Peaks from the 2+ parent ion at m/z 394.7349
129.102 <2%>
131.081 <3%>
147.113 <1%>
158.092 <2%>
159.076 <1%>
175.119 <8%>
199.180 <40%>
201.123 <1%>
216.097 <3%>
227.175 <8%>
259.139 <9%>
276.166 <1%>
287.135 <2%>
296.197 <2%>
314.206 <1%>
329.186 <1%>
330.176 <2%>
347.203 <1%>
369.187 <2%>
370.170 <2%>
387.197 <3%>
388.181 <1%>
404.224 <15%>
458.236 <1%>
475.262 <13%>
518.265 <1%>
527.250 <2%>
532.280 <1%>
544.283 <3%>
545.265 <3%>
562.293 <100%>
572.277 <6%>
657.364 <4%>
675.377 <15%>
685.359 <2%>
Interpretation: LLSAGATR - high, 99%
Precursor mass error: +0.1 ppm
Matched intensity: 93%
Cleavages seen: 7 of 7
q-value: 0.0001
Stretches of unproven order: none
What each peak is: 131.081 (int SA-CO), 158.092 (y(1)-NH3), 159.076 (int SA), 175.119 (y(1)), 199.180 (a(2)), 201.123 (int LS), 216.097 (int SAG), 227.175 (b(2)), 259.139 (y(2)-NH3), 276.166 (y(2)), 287.135 (int SAGA), 296.197 (b(3)-H2O), 314.206 (b(3)), 329.186 (y(7)-H2O^2+), 330.176 (y(3)-NH3), 347.203 (y(3)), 387.197 (y(4)-NH3), 404.224 (y(4)), 458.236 (y(5)-NH3), 475.262 (y(5)), 544.283 (y(6)-H2O), 545.265 (y(6)-NH3), 562.293 (y(6)), 657.364 (y(7)-H2O), 675.377 (y(7))

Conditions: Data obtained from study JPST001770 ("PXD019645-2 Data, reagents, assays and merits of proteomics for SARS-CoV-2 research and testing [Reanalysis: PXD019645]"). Digestion: trypsin. Mass spectrometer used: Orbitrap Fusion Lumos.